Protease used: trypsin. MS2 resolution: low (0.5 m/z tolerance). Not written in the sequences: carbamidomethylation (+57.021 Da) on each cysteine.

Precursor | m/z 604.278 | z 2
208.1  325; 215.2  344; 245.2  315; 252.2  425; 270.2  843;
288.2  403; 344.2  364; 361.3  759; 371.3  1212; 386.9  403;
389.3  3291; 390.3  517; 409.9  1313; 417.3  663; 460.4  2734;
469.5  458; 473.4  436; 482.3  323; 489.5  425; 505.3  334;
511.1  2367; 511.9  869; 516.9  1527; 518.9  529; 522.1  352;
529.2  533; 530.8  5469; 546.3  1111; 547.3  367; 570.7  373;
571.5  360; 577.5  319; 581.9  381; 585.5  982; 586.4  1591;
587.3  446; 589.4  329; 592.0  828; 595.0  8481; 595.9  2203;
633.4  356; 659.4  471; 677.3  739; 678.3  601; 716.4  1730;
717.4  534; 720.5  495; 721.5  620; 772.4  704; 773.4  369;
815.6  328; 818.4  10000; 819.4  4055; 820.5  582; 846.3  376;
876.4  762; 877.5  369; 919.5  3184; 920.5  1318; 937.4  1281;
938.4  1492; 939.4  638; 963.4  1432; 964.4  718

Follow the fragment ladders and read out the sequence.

The precursor at m/z 604.278 with charge 2+ has a neutral mass of 1206.541 Da.

y-ion ladder, read starting at the C-terminus, from H2O plus a proton (19.018):
y ion 417.3: +398.3 = an unresolved gap
y ion 546.3: +129.0 = E
y ion 659.4: +113.1 = L/I
y ion 716.4: +57.0 = G
y ion 876.4: +160.0 = C(+57.02)
y ion 963.4: +87.0 = S
From the last y ion up to MH+: 244.1 = tentatively D + E, or F + P, or L/I + M, or M(+15.99) + P, order unknown

The b ladder begins at 1.007 (a proton) and is read from the N-terminus:
b2 245.2: +244.2 = tentatively D + E, or F + P, or L/I + M, or M(+15.99) + P, order unknown
b ion 919.5: +674.3 = an unresolved gap
Difference between MH+ less water and the last b ion: 270.0 = tentatively N + R, order unknown

Between the cleavages of b 919.5 and y 417.3, by the precursor mass: 128.2 = K/Q

These steps get as far as [gap 244.2]SCGLE(K/Q)[gap 270.0], leaving the gaps open. L = Leu or Ile.

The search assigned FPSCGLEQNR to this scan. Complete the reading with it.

Gap 244.2 -> FP (244.121)
Gap 270.0 -> NR (270.144)
Its calculated mass is 1206.545 Da, and the precursor gives 1206.541.

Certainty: secure, 99%
Explained peaks: 595.0 = precursor-H2O++, 530.8 = y9++, 919.5 = b8+, 716.4 = y6+, 963.4 = y8+, 920.5 = b8+ 13C, 546.3 = y4+, 876.4 = y7+, 964.4 = y8+ 13C, 417.3 = y3+, 717.4 = y6+ 13C, 529.2 = y4-NH3+, 659.4 = y5+, 877.5 = y7+ 13C, 547.3 = y4+ 13C, 482.3 = y8++, 245.2 = b2+